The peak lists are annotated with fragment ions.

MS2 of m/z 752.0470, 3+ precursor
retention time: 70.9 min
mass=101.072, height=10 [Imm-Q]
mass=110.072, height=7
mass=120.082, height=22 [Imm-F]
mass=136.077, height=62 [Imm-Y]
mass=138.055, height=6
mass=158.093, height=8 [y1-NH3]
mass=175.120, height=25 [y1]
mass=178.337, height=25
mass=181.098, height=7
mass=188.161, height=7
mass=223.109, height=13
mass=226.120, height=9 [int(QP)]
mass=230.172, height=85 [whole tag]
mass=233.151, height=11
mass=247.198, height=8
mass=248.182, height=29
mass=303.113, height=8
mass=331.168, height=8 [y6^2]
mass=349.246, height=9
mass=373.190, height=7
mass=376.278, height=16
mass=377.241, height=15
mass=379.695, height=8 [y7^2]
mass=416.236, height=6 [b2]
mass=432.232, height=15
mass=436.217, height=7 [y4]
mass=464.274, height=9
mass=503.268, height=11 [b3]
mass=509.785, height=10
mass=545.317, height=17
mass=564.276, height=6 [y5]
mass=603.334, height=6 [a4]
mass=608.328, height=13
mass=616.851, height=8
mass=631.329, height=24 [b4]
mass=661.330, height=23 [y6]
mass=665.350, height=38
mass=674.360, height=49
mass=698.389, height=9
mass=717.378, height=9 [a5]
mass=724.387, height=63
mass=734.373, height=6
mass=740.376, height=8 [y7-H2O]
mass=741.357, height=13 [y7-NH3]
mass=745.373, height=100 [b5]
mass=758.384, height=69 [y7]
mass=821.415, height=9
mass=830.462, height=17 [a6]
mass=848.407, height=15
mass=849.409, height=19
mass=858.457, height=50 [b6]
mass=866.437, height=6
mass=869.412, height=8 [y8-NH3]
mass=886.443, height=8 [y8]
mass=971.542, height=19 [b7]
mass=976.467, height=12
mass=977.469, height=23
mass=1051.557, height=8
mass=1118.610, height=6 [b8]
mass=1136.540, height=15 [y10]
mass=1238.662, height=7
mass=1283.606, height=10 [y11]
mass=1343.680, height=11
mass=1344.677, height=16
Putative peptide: [+229.1629]-EGSQNLLFSYQPPQSSSR 99%
Mods: a TMT 6/10/11-plex tag on the N-terminus; Formula: C95[13C]4H153N26[15N]O33; Monoisotopic mass: 2253.1229 Da; Mass error: -1.6 ppm; Explained intensity: 55%; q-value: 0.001; Residues the ladder does not order: E1-G2, S9-Y10

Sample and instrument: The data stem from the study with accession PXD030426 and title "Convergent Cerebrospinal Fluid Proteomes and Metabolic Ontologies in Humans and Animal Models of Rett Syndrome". Species in the dataset: Homo sapiens and Rattus norvegicus. Enzyme: trypsin. Instrument and fragmentation method: Orbitrap Fusion Lumos, HCD.